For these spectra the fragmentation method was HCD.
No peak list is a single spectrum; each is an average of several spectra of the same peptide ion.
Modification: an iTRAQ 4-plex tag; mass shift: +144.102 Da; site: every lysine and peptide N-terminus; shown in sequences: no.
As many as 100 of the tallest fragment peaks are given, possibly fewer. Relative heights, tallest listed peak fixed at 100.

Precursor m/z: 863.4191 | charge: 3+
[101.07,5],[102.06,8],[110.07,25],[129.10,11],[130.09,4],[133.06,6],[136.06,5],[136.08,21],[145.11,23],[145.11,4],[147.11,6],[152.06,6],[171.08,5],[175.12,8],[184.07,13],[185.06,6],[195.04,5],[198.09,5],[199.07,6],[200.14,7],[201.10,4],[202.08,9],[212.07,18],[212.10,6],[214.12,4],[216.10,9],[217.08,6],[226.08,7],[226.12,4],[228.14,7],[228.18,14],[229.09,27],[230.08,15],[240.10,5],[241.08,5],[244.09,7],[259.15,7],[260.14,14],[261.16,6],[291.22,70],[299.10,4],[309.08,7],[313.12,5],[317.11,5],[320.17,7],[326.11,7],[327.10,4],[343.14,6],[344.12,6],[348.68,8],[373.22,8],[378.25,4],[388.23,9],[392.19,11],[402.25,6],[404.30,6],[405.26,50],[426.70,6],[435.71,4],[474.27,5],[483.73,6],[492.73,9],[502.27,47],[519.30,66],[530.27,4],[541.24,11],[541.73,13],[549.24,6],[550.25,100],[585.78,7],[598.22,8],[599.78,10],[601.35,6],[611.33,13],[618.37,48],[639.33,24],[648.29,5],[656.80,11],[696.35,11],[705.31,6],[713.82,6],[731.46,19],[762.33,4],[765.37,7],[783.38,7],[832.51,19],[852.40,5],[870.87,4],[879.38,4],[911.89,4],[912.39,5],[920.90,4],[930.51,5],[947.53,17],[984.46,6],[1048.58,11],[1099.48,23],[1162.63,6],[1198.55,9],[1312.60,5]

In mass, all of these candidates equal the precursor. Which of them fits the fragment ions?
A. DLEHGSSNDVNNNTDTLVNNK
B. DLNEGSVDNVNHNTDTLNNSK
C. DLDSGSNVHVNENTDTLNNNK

Answer A: DLEHGSSNDVNNNTDTLVNNK. b and y ions that find a matching peak: 29 for A, 4 for B and 5 for C.

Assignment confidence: 0.99
Ions assigned: 291.22 [y1] | 405.26 [y2] | 519.30 [y3] | 618.37 [y4] | 731.46 [y5] | 832.51 [y6] | 947.53 [y7] | 474.27 [y7(2+)] | 1048.58 [y8] | 1162.63 [y9] | 260.14 [b1] | 373.22 [b2] | 502.27 [b3] | 639.33 [b4] | 320.17 [b4(2+)] | 696.35 [b5] | 348.68 [b5(2+)] | 783.38 [b6] | 392.19 [b6(2+)] | 435.71 [b7(2+)] | 984.46 [b8] | 492.73 [b8(2+)] | 1099.48 [b9] | 550.25 [b9(2+)] | 1198.55 [b10] | 599.78 [b10(2+)] | 1312.60 [b11] | 656.80 [b11(2+)] | 713.82 [b12(2+)] | 388.23 [y2-NH3] | 601.35 [y4-NH3] | 930.51 [y7-NH3] | 765.37 [b6-H2O] | 852.40 [b7-H2O] | 426.70 [b7-H2O(2+)] | 483.73 [b8-H2O(2+)] | 541.24 [b9-H2O(2+)] | 541.73 [b9-NH3(2+)] | 648.29 [b11-NH3(2+)] | 705.31 [b12-NH3(2+)] | 762.33 [b13-NH3(2+)] | 920.90 [b16-NH3(2+)] | 611.33 [a4] | 184.07 [internal SN-H2O] | 198.09 [internal NT-H2O] | 199.07 [internal TD-H2O] | 201.10 [internal NN-CO] | 202.08 [internal SN] | 214.12 [internal VN] | 216.10 [internal NT] | 217.08 [internal TD] | 229.09 [internal NN] | 230.08 [internal ND] | 299.10 [internal SND-H2O] | 317.11 [internal SND] | 343.14 [internal NNN] | 102.06 [immonium E] | 110.07 [immonium H] | 145.11 [intact tag]